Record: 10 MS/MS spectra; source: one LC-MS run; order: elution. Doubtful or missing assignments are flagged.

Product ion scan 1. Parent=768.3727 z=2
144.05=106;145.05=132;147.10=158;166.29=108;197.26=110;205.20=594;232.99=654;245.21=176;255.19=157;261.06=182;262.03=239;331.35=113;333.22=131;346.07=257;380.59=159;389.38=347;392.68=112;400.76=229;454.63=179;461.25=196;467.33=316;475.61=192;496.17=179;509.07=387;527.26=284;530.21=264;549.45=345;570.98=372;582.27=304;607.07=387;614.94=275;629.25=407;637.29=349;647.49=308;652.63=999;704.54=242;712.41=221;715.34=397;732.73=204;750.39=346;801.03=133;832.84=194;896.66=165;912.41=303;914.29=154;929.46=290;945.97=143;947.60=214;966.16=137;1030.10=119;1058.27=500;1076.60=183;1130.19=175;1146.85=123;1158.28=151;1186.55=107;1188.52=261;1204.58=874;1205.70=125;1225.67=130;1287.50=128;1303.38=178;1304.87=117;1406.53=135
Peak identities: y1 = 147.10, y2 = 261.06, y3 = 389.38, y8 = 947.60, y10 = 1204.58, y11^2+ = 652.63, b2 = 232.99, b4 = 461.25, y8-18 = 929.46, y10-18 = 1186.55, a2 = 205.20, y10 isotope = 1205.70
Top candidate: TMVEQNSDELKNK (confident)

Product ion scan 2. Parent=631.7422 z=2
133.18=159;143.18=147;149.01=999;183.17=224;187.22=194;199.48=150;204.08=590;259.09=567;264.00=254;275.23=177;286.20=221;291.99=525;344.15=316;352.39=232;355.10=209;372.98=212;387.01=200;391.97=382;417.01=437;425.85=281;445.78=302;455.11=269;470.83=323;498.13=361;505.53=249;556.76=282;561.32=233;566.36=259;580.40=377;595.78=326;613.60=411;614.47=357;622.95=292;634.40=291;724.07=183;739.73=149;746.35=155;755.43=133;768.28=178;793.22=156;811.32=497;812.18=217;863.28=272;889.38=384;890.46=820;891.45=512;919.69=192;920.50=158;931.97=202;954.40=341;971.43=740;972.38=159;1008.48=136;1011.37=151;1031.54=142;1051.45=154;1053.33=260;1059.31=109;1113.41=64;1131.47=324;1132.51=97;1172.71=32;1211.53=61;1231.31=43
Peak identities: y2 = 204.08, y4 = 417.01, y5 = 580.40, y7 = 811.32, y8 = 971.43, y9 = 1131.47, y9^2+ = 566.36, b2 = 291.99, b8 = 1059.31, y3-17 = 286.20, y9-18 = 1113.41, a2 = 264.00, precursor-18^2+ = 622.95, y7 isotope = 812.18, y8 isotope = 972.38, y9 isotope = 1132.51
Top candidate: MC(cam)C(cam)C(cam)AYNVGK (confident)

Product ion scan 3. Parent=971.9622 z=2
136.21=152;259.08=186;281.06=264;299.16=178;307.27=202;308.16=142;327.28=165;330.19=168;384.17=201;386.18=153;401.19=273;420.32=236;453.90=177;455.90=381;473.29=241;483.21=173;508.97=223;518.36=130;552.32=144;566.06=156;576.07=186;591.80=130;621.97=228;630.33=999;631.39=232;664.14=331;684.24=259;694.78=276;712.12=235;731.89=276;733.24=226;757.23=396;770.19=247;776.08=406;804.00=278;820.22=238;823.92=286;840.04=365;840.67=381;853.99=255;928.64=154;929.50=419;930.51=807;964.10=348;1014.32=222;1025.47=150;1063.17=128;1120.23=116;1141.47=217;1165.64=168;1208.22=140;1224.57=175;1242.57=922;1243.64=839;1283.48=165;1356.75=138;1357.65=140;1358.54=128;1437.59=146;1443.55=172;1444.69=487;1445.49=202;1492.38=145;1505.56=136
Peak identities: y2 = 307.27, y3 = 420.32, y5 = 630.33, y8 = 929.50, y11 = 1242.57, y11^2+ = 621.97, y12 = 1356.75, y13 = 1443.55, b4 = 330.19, b5 = 401.19, b11 = 1014.32, y11-18 = 1224.57, b5-17 = 384.17, b6-17 = 483.21, b8-17 = 684.24, y5 isotope = 631.39, y11 isotope = 1243.64, y12 isotope = 1357.65
Top candidate: NSAGAVSNPSEPSDPIIC(cam)K (confident)

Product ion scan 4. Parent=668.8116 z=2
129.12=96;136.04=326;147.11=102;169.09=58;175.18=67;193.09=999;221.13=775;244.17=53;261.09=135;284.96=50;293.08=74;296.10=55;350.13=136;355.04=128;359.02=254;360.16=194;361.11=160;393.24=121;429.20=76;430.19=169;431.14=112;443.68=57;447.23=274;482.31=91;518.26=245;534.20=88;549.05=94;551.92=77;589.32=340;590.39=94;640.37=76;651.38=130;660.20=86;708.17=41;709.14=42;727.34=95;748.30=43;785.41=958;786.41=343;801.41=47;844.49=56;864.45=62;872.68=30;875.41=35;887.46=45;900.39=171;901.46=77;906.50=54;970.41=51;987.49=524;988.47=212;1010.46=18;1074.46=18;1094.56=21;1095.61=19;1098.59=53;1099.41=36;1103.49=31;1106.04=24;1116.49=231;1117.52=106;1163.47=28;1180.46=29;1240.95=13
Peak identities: y1 = 147.11, y2 = 261.09, y3 = 447.23, y4 = 518.26, y5 = 589.32, y7 = 785.41, y7^2+ = 393.24, y8 = 900.39, y9 = 987.49, y10 = 1116.49, y11^2+ = 640.37, b2 = 221.13, b3 = 350.13, b7 = 748.30, y1-18 = 129.12, y2-17 = 244.17, y3-18 = 429.20, y3-17 = 430.19, y9-17 = 970.41, y10-18 = 1098.59, b5-18 = 534.20, b8-18 = 801.41, a2 = 193.09, imm. Y = 136.04, y5 isotope = 590.39, y7 isotope = 786.41, y8 isotope = 901.46, y9 isotope = 988.47, y10 isotope = 1117.52
Top candidate: GYESDPVAAWNK (confident)

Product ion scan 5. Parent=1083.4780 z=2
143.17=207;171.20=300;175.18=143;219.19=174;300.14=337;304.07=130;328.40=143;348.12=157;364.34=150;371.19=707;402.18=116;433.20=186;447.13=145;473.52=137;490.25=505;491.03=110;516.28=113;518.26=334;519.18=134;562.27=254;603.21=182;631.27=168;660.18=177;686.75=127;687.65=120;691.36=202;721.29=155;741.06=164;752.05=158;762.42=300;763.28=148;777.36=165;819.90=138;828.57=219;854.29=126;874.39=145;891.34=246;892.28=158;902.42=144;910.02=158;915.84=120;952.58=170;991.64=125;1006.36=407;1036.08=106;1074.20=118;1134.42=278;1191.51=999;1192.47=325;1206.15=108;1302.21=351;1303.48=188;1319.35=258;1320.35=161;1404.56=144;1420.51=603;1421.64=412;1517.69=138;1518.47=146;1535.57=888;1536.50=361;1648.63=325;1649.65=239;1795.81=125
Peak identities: y1 = 175.18, y2 = 304.07, y3 = 433.20, y4 = 562.27, y5 = 691.36, y6 = 762.42, y7 = 891.34, y8 = 1006.36, y9 = 1134.42, y10 = 1191.51, y11^2+ = 660.18, y12 = 1420.51, y13 = 1535.57, y14 = 1648.63, y15 = 1795.81, b2 = 171.20, b3 = 300.14, b4 = 371.19, b5 = 518.26, b6 = 631.27, b13 = 1404.56, y7-17 = 874.39, a2 = 143.17, a5 = 490.25, b5 isotope = 519.18, y6 isotope = 763.28, y7 isotope = 892.28, y10 isotope = 1192.47, y12 isotope = 1421.64, y13 isotope = 1536.50, y14 isotope = 1649.65
Top candidate: AVEAFIDTQGQDEAEEEER (confident)

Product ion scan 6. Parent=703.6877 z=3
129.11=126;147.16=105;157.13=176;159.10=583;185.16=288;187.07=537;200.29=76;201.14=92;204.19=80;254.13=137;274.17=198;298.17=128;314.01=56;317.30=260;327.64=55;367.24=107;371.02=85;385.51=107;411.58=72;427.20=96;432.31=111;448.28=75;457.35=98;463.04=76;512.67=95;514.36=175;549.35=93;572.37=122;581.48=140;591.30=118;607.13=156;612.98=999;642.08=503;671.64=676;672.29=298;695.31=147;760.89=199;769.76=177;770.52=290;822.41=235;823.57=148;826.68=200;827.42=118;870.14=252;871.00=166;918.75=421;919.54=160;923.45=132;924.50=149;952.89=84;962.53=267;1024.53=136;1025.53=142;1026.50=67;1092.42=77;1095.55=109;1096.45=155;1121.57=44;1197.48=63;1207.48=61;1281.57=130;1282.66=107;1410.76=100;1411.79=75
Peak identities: y1 = 147.16, y2 = 204.19, y3 = 317.30, y4 = 432.31, y8 = 822.41, y8^2+ = 411.58, y9 = 923.45, y10 = 1024.53, y11 = 1095.55, y12^2+ = 612.98, y13 = 1281.57, y16^2+ = 769.76, y17^2+ = 826.68, y18^2+ = 870.14, y19^2+ = 918.75, b2 = 187.07, b3 = 274.17, b4 = 371.02, y1-18 = 129.11, y5-17 = 514.36, y12-17 = 1207.48, y16-18^2+ = 760.89, a2 = 159.10, y8 isotope = 823.57, y13 isotope = 1282.66
Top candidate: SVSPSLEGAGEATTGPHVDLGK (confident)

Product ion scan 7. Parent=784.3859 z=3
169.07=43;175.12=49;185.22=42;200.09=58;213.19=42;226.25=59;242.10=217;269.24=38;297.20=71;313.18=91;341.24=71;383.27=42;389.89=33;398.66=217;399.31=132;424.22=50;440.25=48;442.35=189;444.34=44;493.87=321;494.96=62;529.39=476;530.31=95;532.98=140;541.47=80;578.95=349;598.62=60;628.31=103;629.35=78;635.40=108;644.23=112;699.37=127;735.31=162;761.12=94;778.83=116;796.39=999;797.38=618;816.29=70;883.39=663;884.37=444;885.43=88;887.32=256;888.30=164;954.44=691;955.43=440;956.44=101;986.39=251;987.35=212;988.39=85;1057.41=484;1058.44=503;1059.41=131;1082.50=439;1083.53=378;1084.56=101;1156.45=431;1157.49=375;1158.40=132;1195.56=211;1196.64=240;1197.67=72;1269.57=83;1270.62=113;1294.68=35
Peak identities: y1 = 175.12, y4 = 444.34, y12 = 1270.62, y14^2+ = 735.31, b10 = 883.39, b10^2+ = 442.35, b12^2+ = 541.47, b20^2+ = 954.44, b10 isotope = 884.37
Top candidate: YAAATGGPPPTPLPNMDQAGTPAR (possible)

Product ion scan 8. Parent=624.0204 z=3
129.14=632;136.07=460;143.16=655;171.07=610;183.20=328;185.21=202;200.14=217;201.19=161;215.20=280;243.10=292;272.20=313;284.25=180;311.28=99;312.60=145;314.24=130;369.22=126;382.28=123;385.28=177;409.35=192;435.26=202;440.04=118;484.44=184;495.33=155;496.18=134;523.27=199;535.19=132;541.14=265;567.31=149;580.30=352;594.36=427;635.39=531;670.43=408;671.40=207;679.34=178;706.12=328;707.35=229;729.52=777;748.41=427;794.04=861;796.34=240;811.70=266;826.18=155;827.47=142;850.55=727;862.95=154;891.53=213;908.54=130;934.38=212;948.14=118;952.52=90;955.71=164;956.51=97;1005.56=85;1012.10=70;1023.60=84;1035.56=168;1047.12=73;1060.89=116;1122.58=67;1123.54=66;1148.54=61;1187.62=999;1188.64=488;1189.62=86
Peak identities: y3 = 435.26, y5 = 635.39, y6 = 748.41, y8 = 934.38, y11 = 1187.62, y11^2+ = 594.36, y14^2+ = 729.52, y15^2+ = 794.04, y16^2+ = 850.55, b2 = 171.07, b3 = 284.25, b5 = 484.44, b11 = 1023.60, b12 = 1122.58, b17^2+ = 862.95, y1-18 = 129.14, b11-18 = 1005.56, a2 = 143.16, a4 = 385.28, y11 isotope = 1188.64
Top candidate: AVIEAAKPGVSVLSLC(cam)QK (confident)

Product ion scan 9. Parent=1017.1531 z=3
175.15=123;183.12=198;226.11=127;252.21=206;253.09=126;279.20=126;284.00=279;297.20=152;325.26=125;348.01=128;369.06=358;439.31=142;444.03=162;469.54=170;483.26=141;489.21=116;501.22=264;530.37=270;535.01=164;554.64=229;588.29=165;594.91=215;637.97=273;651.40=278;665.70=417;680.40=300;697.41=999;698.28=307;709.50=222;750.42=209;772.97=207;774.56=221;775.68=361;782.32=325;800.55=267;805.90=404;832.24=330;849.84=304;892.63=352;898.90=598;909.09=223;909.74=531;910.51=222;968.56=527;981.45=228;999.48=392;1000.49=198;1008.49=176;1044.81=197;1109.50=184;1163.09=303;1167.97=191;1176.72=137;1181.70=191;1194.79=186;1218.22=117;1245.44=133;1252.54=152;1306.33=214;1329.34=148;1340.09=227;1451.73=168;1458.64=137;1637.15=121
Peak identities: y4^2+ = 252.21, y6 = 697.41, y8 = 909.74, y9 = 1008.49, y14 = 1451.73, y15^2+ = 775.68, y25^2+ = 1340.09, b5 = 501.22, b8 = 832.24, b14^2+ = 750.42, y6-17 = 680.40, b3-18 = 297.20, b5-18 = 483.26, b7-18 = 651.40, y10 or y21^2+ = 1109.50, y6 isotope = 698.28
Top candidate: C(cam)GPGEPAYIEDPVNVSSPATVPDPPENLK (probable)

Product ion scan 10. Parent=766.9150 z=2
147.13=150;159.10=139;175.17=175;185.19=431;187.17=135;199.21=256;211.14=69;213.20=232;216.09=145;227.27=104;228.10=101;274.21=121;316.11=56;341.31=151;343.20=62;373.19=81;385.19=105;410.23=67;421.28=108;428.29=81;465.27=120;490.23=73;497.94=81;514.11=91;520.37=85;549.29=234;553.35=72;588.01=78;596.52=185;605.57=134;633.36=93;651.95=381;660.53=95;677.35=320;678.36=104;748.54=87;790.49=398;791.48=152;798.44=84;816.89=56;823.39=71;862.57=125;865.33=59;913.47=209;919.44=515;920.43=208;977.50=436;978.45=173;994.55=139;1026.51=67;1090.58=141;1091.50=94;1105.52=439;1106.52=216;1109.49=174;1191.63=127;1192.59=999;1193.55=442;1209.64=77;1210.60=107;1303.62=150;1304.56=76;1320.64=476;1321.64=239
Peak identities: y1 = 175.17, y2 = 274.21, y3 = 421.28, y4 = 549.29, y5 = 677.35, y6 = 790.49, y7 = 919.44, y8 = 1105.52, y8^2+ = 553.35, y9 = 1192.59, y10 = 1320.64, b2 = 213.20, b3 = 341.31, b4 = 428.29, y9-18^2+ = 588.01, y10-17 = 1303.62, y10-18^2+ = 651.95, b4-18 = 410.23, a2 = 185.19, imm. W = 159.10, y5 isotope = 678.36, y6 isotope = 791.48, y7 isotope = 920.43, y8 isotope = 1106.52, y9 isotope = 1193.55, y10-17 isotope = 1304.56, y10 isotope = 1321.64
Top candidate: IVQSWELQQFVR (confident)

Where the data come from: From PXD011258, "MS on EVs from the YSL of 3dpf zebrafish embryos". The sample under study is from Danio rerio. The study characterises extracellular vesicles (exosomes) in zebrafish using CD63-pHluorin as a marker. EVs from cultured zebrafish fibroblasts were profiled first. Then EVs from dissociated 3 dpf embryos expressing CD63-pHluorin in the yolk syncytial layer were enriched by GFP-trap and compared with a background pull-down from non-expressing control embryos. Embryos dissociated with collagenase I; exosomes isolated from supernatant by ultracentrifugation; GFP-trap enrichment; nanoLC C18 100 min gradient on Orbitrap Fusion, HCD with ion trap MS2. Experimental condition: material: extracellular vesicles. Cleavage enzyme: trypsin. Fragmentation was carried out by HCD, with LTQ Orbitrap as the instrument. Expect fragment mass errors of up to 0.5 m/z.